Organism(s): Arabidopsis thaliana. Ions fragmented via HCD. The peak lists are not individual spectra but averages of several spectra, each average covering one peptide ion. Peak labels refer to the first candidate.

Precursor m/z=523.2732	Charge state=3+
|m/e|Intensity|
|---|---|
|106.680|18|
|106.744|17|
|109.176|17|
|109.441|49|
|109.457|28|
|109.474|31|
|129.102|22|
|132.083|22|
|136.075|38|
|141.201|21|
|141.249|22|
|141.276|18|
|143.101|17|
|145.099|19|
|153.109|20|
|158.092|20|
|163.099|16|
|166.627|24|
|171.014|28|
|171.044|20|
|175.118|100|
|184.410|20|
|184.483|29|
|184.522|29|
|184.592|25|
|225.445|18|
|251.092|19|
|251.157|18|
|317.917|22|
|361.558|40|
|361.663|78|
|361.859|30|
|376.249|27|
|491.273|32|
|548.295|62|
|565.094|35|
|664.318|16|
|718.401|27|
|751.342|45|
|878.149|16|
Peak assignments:
mz,ion
175.118,y1 +R
751.342,y6
376.249,b1 +(+304.21)-A
491.273,b2 +D
548.295,b3 +G
718.401,b5 +LG
158.092,y1-NH3
Peptide: (+304.21)-ADGLGVSSC(+57.02)IER (almost certain, 99%)
Molecular formula: C57[13C]7H110N19[15N]O23S; Calculated mass: 1566.7979 Da; Bond coverage: 6 of 11; Order not shown by the fragments: L4-G5, S7-E11